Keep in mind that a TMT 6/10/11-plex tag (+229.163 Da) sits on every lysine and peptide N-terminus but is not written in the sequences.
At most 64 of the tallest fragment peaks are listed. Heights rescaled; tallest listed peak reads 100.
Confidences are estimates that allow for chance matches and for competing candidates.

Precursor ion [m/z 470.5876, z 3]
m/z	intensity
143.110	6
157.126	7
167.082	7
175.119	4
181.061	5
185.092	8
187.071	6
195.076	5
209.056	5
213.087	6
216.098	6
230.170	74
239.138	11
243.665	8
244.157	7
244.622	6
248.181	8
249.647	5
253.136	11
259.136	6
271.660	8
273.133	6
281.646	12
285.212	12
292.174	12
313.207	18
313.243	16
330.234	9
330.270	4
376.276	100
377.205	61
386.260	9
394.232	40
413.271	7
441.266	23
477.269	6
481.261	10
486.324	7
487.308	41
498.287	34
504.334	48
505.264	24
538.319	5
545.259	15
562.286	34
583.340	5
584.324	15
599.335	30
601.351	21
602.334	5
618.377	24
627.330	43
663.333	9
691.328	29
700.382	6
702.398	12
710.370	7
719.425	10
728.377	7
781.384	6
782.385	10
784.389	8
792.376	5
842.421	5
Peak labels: 376.28 (y1); 504.33 (y2); 618.38 (y3); 719.43 (y4); 377.21 (b1); 505.26 (b2); 562.29 (b3); 691.33 (b4); 792.38 (b5); 486.32 (y2-H2O); 487.31 (y2-NH3); 244.16 (y2-NH3(2+)); 601.35 (y3-NH3); 702.40 (y4-NH3); 441.27 (b2-CH4SO); 498.29 (b3-CH4SO); 545.26 (b3-NH3); 627.33 (b4-CH4SO); 728.38 (b5-CH4SO); 842.42 (b6-CH4SO); 477.27 (a2); 663.33 (a4); 187.07 (int(GE)); 216.10 (int(TN)); 230.17 (cleaved tag)
Best candidate: M[Oxidation]QGETNQK 99%
Theoretical neutral mass: 1408.7386 Da
Precursor mass error: +1.7 ppm
Intensity explained: 64%
Observed mass: 1408.741 Da
Stretches of unproven order: none

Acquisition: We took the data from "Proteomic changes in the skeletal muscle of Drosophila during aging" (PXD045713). This sample is of Drosophila melanogaster origin. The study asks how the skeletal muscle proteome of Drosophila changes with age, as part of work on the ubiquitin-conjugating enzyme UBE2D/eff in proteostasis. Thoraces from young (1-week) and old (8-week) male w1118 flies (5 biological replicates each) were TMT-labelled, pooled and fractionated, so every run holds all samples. Recorded for this sample: run type: fraction series; strain: w1118; material: thorax (skeletal muscle), male; mixed conditions: age 1 week and 8 weeks; fraction: 13. The digestion used trypsin. For these measurements the instrument was Orbitrap Fusion and fragmentation was done by HCD.